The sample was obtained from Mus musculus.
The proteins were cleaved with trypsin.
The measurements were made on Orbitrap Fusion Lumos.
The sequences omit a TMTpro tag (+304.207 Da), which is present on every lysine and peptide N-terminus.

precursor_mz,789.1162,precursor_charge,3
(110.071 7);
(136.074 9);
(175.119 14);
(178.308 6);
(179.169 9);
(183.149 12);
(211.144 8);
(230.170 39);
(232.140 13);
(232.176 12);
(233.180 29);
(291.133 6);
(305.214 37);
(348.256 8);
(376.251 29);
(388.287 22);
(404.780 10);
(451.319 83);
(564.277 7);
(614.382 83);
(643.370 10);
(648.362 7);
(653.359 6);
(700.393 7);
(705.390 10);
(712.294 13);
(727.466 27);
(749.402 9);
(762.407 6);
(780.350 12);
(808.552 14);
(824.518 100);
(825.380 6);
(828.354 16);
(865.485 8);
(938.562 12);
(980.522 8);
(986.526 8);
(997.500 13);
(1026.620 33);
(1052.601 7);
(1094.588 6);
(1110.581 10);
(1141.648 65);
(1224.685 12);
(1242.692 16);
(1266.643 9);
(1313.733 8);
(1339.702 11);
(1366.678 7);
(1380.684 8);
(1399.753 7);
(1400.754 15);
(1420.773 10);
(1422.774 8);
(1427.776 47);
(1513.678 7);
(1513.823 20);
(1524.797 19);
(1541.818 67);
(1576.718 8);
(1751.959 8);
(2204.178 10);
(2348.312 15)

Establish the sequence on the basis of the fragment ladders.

In neutral form, the 3+ precursor at m/z 789.1162 has a mass of 2364.327 Da.

y ions: C-terminus first, starting mass water plus a proton (19.018):
y1 451.319: +432.301 = K(+304.21)
y2 614.382: +163.063 = Y
y3 727.466: +113.084 = L/I
y4 824.518: +97.052 = P
y5 938.562: +114.044 = N
y6 1052.601: +114.039 = N
y8 1224.685: +172.084 = a gap consistent with A + T
Step from the last y ion to MH+: 1140.65 = a stretch that the mass alone does not identify

b-ion ladder, read starting at the N-terminus, from a single proton (1.007):
b1 376.251: +375.244 = A with the terminal +304.21
b2 808.552: +432.301 = K(+304.21)
b? 1026.620: +218.068 = a gap consistent with A + M(+15.99), or M + S
b? 1141.648: +115.028 = D
b? 1242.692: +101.044 = T
b? 1313.733: +71.041 = A
b? 1427.776: +114.043 = N
b? 1541.818: +114.042 = N
b? 1751.959: +210.141 = a gap consistent with L/I + P
From the last b ion up to MH+ less water: 595.36 = a gap consistent with K(+304.21) + Y

These steps get as far as AK{218.068}DTANNPLYK, leaving the gaps open. L = Leu or Ile.

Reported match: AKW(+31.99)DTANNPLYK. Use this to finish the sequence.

The gap of 218.068 is W(+31.99), calculated 218.069.
Peptide mass: 2364.326 Da (calculated).

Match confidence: 0.90
Annotation:
m/z 451.32: y1 +K
m/z 614.38: y2 +Y
m/z 727.47: y3 +L
m/z 824.52: y4 +P
m/z 938.56: y5 +N
m/z 1052.60: y6 +N
m/z 1224.69: y8 +TA
m/z 376.25: b1 +A
m/z 808.55: b2 +K
m/z 404.78: b2++
m/z 1026.62: b3 +W(+31.99)
m/z 1141.65: b4 +D
m/z 1242.69: b5 +T
m/z 1313.73: b6 +A
m/z 1427.78: b7 +N
m/z 1541.82: b8 +N
m/z 1751.96: b10 +PL
m/z 648.36: b6-H2O++
m/z 705.39: b7-H2O++
m/z 1524.80: b8-NH3
m/z 762.41: b8-H2O++
m/z 348.26: a1
m/z 1513.82: a8
m/z 183.15: int(PL-CO)
m/z 211.14: int(PL)
m/z 136.07: Y immonium
m/z 305.21: intact tag